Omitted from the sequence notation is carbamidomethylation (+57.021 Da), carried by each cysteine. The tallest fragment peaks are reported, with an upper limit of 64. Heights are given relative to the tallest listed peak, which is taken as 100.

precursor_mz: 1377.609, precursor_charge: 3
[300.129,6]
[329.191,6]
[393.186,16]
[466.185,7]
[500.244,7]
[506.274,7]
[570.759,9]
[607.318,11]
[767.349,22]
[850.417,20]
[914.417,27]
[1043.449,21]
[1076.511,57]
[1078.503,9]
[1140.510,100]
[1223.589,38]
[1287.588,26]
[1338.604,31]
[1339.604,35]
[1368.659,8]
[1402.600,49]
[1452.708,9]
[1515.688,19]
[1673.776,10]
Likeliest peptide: SLGQNPTEAELQDM(+15.99)INEVDADGNGTIDFPEFCTLM(+15.99)AR (very likely)
Elemental formula: C172H268N46O66S3
Calculated mass: 4129.8191 Da
Explained intensity: 87%
Cleavages seen: 12 of 36
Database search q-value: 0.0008
Protein: Calmodulin (PANT1444_LOCUS8027, A0A7S0HL05)
Position in protein: 40-76
Measured neutral mass: 4129.805 Da
Residues the ladder does not order: S1-N5, P6-N23, G24-T25, M35-R37
Labelled peaks: 1140.510 -> y9+, 1076.511 -> y9-CH4SO+, 1402.600 -> y11+, 1339.604 -> y11-CH4SO+ iso1, 1338.604 -> y11-CH4SO+, 914.417 -> y7+, 1287.588 -> y10+, 767.349 -> y6+, 1043.449 -> y8+, 850.417 -> y7-CH4SO+, 1515.688 -> y12+, 393.186 -> y3+, 607.318 -> y5+, 1673.776 -> y14+, 570.759 -> y9++, 500.244 -> b5+, 506.274 -> y4+, 300.129 -> int GQN, 329.191 -> y3-CH4SO+

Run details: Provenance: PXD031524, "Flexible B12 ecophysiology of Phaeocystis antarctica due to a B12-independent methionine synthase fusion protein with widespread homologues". Sample source (organism): Phaeocystis antarctica. The protease used was trypsin. Instrument for these spectra: Q Exactive.